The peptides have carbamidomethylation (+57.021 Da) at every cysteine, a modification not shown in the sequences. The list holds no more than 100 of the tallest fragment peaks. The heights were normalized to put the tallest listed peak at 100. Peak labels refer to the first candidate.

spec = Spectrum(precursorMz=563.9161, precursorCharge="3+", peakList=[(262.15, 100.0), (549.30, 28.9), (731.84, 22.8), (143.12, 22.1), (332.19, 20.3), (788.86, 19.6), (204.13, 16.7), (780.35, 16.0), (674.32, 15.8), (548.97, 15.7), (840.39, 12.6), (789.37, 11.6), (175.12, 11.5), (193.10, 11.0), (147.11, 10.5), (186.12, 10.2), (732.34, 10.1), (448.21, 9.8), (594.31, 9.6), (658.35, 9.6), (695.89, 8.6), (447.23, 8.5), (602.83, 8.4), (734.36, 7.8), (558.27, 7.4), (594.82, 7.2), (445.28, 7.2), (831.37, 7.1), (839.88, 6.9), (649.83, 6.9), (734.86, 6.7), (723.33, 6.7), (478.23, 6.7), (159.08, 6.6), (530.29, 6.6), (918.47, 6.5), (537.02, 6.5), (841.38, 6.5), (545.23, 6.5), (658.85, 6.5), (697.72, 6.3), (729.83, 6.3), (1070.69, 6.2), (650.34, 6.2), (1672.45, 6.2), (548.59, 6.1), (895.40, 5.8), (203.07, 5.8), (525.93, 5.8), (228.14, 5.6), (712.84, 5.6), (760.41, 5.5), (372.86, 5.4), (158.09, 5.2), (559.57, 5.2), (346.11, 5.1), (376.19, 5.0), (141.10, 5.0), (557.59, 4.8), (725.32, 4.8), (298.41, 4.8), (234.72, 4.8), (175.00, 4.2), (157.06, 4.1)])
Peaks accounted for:
147.11,y1 +K
262.15,y2 +N(deam)
175.12,y3²⁺ +S
674.32,y6 +IVL
731.84,y12²⁺
788.86,y13²⁺ +N
228.14,b2 +IN
734.36,b6
332.19,y3-NH3
445.28,y4-NH3
918.47,b8-H3PO4
First choice: INNYDNS(ph)DIVLSN(deam)K
Certainty: 0.75
Other contenders: INNY(ph)DNSDIVLSN(deam)K [0.20]
The site of the modification is ambiguous.

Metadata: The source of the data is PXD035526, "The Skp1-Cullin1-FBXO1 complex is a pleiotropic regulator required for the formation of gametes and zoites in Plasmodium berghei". Origin (species): Plasmodium berghei anka. Fragment m/z values are accurate only to about 0.5.